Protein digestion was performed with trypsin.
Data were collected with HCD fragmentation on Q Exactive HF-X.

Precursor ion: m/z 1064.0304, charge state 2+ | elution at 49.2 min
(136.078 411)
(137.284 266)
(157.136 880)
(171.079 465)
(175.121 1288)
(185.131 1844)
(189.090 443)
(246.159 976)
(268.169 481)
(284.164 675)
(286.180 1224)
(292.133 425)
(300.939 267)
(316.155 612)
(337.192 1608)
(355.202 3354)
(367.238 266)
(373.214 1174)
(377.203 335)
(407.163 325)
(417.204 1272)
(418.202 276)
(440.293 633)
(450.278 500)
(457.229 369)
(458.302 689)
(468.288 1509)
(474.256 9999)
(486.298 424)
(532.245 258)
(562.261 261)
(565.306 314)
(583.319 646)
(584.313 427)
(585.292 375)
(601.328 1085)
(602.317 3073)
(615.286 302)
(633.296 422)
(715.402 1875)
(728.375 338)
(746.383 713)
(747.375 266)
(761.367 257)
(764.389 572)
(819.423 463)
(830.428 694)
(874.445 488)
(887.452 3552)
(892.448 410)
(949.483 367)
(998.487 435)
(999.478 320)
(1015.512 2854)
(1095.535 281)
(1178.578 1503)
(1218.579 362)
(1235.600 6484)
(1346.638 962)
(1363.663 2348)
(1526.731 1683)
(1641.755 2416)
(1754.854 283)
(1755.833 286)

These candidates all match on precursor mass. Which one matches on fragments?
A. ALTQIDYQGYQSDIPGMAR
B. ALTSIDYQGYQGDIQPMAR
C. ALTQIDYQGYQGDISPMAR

The answer is B.

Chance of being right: 99%
Labelled peaks: {"y(1)": 175.12, "y(2)": 246.16, "y(3)": 377.20, "y(4)": 474.26, "y(5)": 602.32, "y(6)": 715.40, "y(7)": 830.43, "y(8)": 887.45, "y(9)": 1015.51, "y(10)": 1178.58, "y(11)": 1235.60, "y(12)": 1363.66, "y(13)": 1526.73, "y(14)": 1641.76, "y(15)": 1754.85, "b(2)": 185.13, "b(3)": 286.18, "b(4)": 373.21, "b(5)": 486.30, "b(6)": 601.33, "b(7)": 764.39, "b(8)": 892.45, "b(9)": 949.48, "y(4)-NH3": 457.23, "y(5)-NH3": 585.29, "y(9)-NH3": 998.49, "y(11)-NH3": 1218.58, "y(12)-NH3": 1346.64, "b(3)-H2O": 268.17, "b(4)-H2O": 355.20, "b(5)-H2O": 468.29, "b(6)-H2O": 583.32, "b(7)-H2O": 746.38, "b(8)-H2O": 874.45, "a(2)": 157.14, "a(5)": 458.30, "internal TS-H2O": 171.08, "internal TS": 189.09, "internal YQ": 292.13, "internal SID": 316.16, "internal DYQ": 407.16, "internal TSID": 417.20, "Imm-Y": 136.08}